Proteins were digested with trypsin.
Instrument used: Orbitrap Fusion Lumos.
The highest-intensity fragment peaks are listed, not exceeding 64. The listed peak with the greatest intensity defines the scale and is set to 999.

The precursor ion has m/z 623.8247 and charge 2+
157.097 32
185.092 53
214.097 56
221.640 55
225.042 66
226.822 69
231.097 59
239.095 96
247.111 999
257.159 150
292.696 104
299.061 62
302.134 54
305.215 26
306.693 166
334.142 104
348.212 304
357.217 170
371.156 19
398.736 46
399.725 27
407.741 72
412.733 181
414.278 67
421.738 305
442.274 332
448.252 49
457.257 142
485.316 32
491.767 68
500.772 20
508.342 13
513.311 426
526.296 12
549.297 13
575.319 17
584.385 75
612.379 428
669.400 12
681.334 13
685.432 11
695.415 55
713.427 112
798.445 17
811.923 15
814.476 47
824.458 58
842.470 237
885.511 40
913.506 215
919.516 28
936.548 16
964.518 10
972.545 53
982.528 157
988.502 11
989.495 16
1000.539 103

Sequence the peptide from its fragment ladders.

A precursor at m/z 623.8247 with charge 2+ means a neutral mass of 1245.635 Da.

b ions in order from the N-terminus, measured from a proton (1.007):
b1 442.274: +441.267 = H with the terminal +304.21
b2 513.311: +71.037 = A
b3 612.379: +99.068 = V
b4 713.427: +101.048 = T
b5 842.470: +129.043 = E
b6 913.506: +71.036 = A
b7 1000.539: +87.033 = S
Step from the last b ion to MH+ less water: 228.09 = a gap, perhaps D + L/I, or E + V, or M + P, or N + N

These steps get as far as [TMTpro]-HAVTEAS{228.09}, leaving the gaps open.

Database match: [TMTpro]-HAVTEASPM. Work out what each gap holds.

The gap of 228.09 is PM, calculated 228.093.
The whole peptide comes to 1245.635 Da, against 1245.635 measured.

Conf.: high
Peak identities: 157.097 is int SP-CO, 185.092 is int SP, 231.097 is int TE, 247.111 is y_2, 302.134 is int TEA, 305.215 is whole tag, 334.142 is y_3, 348.212 is b_4-H2O++, 357.217 is b_4++, 412.733 is b_5-H2O++, 414.278 is a_1, 421.738 is b_5++, 442.274 is b_1, 448.252 is b_6-H2O++, 457.257 is b_6++, 485.316 is a_2, 491.767 is b_7-H2O++, 500.772 is b_7++, 513.311 is b_2, 549.297 is b_8++, 584.385 is a_3, 612.379 is b_3, 685.432 is a_4, 695.415 is b_4-H2O, 713.427 is b_4, 814.476 is a_5, 824.458 is b_5-H2O, 842.470 is b_5, 885.511 is a_6, 913.506 is b_6, 972.545 is a_7, 982.528 is b_7-H2O, 1000.539 is b_7